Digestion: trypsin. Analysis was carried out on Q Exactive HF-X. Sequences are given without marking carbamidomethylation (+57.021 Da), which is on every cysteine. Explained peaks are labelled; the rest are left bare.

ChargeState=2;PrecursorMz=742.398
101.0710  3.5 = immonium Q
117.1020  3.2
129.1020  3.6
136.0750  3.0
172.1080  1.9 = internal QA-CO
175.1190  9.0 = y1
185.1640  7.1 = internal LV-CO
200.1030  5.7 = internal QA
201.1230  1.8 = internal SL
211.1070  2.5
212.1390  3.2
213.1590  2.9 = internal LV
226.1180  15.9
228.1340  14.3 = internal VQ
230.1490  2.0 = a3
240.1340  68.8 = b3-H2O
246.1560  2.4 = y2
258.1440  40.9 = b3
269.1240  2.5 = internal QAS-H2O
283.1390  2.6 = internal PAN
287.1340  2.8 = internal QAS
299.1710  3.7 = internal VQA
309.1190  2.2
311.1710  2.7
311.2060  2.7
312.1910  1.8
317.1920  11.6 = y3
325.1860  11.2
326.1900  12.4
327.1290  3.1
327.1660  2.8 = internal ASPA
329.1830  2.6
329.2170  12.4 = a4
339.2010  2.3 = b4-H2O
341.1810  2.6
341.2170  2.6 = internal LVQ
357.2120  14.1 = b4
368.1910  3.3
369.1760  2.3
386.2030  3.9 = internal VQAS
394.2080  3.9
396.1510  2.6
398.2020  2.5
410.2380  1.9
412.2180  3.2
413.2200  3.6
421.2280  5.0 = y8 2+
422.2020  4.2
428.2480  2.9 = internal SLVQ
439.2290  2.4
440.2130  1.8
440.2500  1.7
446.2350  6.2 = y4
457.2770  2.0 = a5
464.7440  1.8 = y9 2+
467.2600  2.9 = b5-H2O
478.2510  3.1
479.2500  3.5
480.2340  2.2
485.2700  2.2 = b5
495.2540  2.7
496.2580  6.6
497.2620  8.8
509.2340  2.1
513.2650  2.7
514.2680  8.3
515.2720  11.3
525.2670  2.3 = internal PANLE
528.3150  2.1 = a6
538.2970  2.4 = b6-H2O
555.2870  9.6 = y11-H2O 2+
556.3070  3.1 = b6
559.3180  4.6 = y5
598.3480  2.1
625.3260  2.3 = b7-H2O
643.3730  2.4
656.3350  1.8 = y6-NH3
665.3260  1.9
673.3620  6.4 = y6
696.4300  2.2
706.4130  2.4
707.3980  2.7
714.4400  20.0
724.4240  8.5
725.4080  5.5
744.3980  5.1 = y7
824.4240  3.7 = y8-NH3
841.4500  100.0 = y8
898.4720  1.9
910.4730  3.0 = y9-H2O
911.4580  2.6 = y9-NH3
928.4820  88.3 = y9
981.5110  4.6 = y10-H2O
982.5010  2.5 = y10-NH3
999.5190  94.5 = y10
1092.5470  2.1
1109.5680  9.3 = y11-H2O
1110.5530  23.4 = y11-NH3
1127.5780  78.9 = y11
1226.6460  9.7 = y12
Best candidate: GSLVQASPANLEAAR
Match confidence: confident, 99%
Modified residues: none
Theoretical neutral mass: 1482.7791 Da
Intensity explained: 77%
Bond coverage: 12 of 14
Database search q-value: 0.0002
Observed mass: 1482.781 Da